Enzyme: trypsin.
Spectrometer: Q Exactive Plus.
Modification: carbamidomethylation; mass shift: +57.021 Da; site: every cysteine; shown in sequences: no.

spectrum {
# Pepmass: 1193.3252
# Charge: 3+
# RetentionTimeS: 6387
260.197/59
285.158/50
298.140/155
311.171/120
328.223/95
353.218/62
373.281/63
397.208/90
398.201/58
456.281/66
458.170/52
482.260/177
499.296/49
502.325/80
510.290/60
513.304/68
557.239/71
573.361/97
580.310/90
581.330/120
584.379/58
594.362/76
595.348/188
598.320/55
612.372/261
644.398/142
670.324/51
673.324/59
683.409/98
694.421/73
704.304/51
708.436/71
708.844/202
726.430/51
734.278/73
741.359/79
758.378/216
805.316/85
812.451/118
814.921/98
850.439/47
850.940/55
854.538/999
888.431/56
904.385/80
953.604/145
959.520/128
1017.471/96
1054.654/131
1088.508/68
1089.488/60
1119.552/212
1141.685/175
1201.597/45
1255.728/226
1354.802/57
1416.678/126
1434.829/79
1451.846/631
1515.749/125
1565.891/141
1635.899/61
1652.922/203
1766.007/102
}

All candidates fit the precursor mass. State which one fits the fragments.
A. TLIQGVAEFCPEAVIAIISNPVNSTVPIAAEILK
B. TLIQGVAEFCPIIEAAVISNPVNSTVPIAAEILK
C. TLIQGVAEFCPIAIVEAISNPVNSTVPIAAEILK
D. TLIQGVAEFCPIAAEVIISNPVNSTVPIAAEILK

A - TLIQGVAEFCPEAVIAIISNPVNSTVPIAAEILK.

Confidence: 0.99
Matched peaks: y2 at 260.197 | y3 at 373.281 | y4 at 502.325 | y5 at 573.361 | y6 at 644.398 | y8 at 854.538 | y9 at 953.604 | y10 at 1054.654 | y11 at 1141.685 | y12 at 1255.728 | y13 at 1354.802 | y14 at 1451.846 | y14++ at 726.430 | y15 at 1565.891 | y16 at 1652.922 | y17 at 1766.007 | b3 at 328.223 | b4 at 456.281 | b5 at 513.304 | b6 at 612.372 | b7 at 683.409 | b8 at 812.451 | b9 at 959.520 | b10 at 1119.552 | b13 at 1416.678 | b14 at 1515.749 | y14-NH3 at 1434.829 | y16-NH3 at 1635.899 | b6-H2O at 594.362 | b6-NH3 at 595.348 | a6 at 584.379 | int QGV at 285.158 | int PEA at 298.140 | int NPV at 311.171 | int PIAA at 353.218 | int PEAV at 397.208 | int SNPV at 398.201 | int CPEA at 458.170 | int PIAAE at 482.260 | int PEAVI at 510.290 | int PEAVIA at 581.330 | int PVNSTV at 598.320